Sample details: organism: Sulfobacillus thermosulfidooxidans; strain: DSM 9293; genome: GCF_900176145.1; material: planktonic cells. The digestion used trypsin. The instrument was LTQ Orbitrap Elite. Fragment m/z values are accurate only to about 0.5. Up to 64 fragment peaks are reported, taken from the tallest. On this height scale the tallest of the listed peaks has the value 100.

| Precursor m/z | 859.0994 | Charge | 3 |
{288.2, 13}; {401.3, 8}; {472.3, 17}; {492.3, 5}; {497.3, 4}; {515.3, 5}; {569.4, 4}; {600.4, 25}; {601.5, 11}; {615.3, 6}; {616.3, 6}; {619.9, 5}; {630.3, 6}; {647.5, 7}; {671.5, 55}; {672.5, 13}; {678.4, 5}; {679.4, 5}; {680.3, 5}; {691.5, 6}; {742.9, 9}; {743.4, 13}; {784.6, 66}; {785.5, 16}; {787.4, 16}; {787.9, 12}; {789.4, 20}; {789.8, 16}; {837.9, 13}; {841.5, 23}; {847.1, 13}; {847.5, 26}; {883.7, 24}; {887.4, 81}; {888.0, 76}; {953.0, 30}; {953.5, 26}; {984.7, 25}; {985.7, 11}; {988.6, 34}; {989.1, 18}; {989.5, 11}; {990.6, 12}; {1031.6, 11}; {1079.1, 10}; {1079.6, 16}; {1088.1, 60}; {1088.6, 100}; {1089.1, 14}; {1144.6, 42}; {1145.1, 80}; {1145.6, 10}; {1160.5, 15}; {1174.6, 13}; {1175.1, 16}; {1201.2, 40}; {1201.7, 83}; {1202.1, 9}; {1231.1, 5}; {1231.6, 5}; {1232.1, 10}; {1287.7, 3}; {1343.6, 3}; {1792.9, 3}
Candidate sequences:
#1 EVASQASDEAGDGTTTATVLAQAIIR: 0.99
Modifications: none
Theoretical neutral mass: 2574.2773 Da
Precursor error: -0.4 ppm
Share of listed intensity explained: 48%
Cleavages seen: 12 of 25
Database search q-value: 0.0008
Precursor neutral mass: 2574.276 Da
Order not fixed by the main ion series: E1-Q5, A6-D12, T14-A17
Peak labels:
m/z 288.2: y2
m/z 401.3: y3
m/z 472.3: y4
m/z 497.3: b5-18
m/z 515.3: b5
m/z 569.4: b6-17
m/z 600.4: y5
m/z 601.5: y5 isotope
m/z 671.5: y6
m/z 672.5: y6 isotope
m/z 680.3: y13^2+
m/z 784.6: y7
m/z 785.5: y7 isotope
m/z 787.4: b17-18^2+
m/z 837.9: b18-18^2+
m/z 847.1: b18^2+
m/z 883.7: y8
m/z 887.4: b19-18^2+
m/z 953.0: b20^2+
m/z 984.7: y9
m/z 985.7: y9 isotope
m/z 988.6: b21^2+ or b10
m/z 1079.1: b23-18^2+
m/z 1088.1: b23^2+
m/z 1144.6: b24^2+
m/z 1160.5: b12
m/z 1201.2: b25^2+